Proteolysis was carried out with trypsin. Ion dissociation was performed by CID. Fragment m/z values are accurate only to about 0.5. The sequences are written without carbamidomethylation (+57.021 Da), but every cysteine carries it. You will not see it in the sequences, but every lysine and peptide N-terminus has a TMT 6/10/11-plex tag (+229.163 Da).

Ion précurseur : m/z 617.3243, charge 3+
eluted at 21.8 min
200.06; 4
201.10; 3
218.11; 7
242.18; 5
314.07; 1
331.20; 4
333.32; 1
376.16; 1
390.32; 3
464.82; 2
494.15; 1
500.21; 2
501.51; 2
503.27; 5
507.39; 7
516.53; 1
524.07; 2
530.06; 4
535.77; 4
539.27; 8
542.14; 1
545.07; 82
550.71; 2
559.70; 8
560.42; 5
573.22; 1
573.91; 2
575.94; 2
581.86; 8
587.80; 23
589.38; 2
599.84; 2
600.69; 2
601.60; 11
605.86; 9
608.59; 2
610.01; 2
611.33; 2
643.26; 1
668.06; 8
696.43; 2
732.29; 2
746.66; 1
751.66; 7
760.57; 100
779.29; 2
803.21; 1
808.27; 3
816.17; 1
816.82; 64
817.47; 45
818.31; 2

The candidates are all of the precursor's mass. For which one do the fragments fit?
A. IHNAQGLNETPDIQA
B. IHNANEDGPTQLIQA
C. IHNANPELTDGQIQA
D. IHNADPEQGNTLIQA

The answer is C. Matched b and y ions by option: 6 for A, 8 for B, 14 for C and 8 for D.

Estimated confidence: 0.99
Peaks accounted for: y2-H2O 200.06; y2 218.11; y3 331.20; b5 2+ 390.32; b7 2+ 503.27; b9-H2O 2+ 601.60; b10 2+ 668.06; b11 2+ 696.43; b12 2+ 760.57; b5 779.29; b13 2+ 816.82